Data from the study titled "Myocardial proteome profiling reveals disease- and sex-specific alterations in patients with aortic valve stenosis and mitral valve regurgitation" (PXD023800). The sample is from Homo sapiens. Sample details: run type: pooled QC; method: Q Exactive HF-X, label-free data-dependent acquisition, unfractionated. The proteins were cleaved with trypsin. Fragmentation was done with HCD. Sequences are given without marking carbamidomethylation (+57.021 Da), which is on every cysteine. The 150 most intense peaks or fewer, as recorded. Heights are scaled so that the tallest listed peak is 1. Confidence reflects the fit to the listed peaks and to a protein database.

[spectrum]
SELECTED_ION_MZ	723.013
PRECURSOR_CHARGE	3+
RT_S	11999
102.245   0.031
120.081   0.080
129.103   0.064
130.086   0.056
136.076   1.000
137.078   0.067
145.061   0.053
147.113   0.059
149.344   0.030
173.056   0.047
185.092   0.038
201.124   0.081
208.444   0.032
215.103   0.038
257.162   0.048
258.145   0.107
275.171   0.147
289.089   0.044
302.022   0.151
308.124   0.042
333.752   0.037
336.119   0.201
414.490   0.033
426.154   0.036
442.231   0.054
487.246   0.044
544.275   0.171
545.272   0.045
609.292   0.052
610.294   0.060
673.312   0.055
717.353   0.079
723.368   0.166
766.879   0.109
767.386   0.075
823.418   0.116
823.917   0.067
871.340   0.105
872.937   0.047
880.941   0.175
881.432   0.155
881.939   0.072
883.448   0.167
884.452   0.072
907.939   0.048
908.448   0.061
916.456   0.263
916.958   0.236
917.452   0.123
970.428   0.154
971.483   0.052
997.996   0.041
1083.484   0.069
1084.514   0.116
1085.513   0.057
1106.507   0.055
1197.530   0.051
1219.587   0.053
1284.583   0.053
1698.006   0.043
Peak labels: 147.113 is y1; 275.171 is y2; 487.246 is y4; 544.275 is y5; 673.312 is y6; 883.448 is y8; 442.231 is y8(2+); 1084.514 is y10; 717.353 is y13(2+); 766.879 is y14(2+); 823.418 is y15(2+); 880.941 is y16(2+); 916.456 is y17(2+); 997.996 is y18(2+); 173.056 is b2; 336.119 is b3; 871.340 is b8; 970.428 is b9; 1083.484 is b10; 1197.530 is b11; 1284.583 is b12; 129.103 is y1-H2O; 130.086 is y1-NH3; 257.162 is y2-H2O; 258.145 is y2-NH3; 907.939 is y17-NH3(2+); 145.061 is a2; 308.124 is a3; 185.092 is internal-SP; 609.292 is internal-PLEGPD; 136.076 is imm. Y; 137.078 is imm. Y isotope; 767.386 is y14(2+) isotope; 823.917 is y15(2+) isotope; 884.452 is y8 isotope; 908.448 is y17-NH3(2+) isotope; 916.958 is y17(2+) isotope; 917.452 is y17(2+) 2nd isotope; 1085.513 is y10 isotope
Ranked matches:
1) DGYADIVDVLNSPLEGPDQK + a sodium ion in place of a proton (+21.982 Da) (site open) - probable